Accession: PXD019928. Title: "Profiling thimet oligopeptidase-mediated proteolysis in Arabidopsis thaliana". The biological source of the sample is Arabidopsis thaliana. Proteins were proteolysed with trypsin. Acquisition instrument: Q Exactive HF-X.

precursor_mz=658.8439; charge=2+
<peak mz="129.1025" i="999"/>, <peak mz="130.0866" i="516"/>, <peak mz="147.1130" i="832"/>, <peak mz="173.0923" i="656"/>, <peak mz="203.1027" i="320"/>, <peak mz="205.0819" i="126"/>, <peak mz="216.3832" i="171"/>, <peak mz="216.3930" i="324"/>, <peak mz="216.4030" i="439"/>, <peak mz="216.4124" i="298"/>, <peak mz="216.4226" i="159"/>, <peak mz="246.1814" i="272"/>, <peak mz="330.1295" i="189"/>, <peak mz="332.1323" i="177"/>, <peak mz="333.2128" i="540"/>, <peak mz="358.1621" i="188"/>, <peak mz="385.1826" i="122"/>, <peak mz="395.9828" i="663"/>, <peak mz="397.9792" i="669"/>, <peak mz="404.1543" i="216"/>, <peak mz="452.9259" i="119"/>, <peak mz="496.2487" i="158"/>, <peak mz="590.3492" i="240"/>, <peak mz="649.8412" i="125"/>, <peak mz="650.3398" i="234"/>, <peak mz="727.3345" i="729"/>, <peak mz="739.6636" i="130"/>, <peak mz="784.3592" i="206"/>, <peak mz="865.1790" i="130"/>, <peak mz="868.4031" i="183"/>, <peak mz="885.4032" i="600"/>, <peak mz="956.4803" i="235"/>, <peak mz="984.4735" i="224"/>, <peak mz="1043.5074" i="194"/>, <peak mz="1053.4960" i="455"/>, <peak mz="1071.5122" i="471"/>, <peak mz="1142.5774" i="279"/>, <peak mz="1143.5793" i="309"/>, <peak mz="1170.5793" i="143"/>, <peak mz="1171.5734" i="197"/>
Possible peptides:
1) (+42.01)-GERNLDGTVSVK 99%
Elemental formula: C54H93N17O21
Monoisotopic mass: 1315.6732 Da
Bonds covered: 7 of 11
Order not fixed by the main ion series: G1-R3, N4-D6
Interpreted peaks:
y1: 147.1130
y2: 246.1814
y3: 333.2128
y6: 590.3492
b3: 385.1826
b6: 727.3345
b7: 784.3592
b8: 885.4032
b9: 984.4735
b10: 1071.5122
b11: 1170.5793
y1-H2O: 129.1025
y1-NH3: 130.0866
b10-H2O: 1053.4960
a9: 956.4803
a10: 1043.5074
a11: 1142.5774
precursor-H2O++: 649.8412
a11 13C: 1143.5793
b11 13C: 1171.5734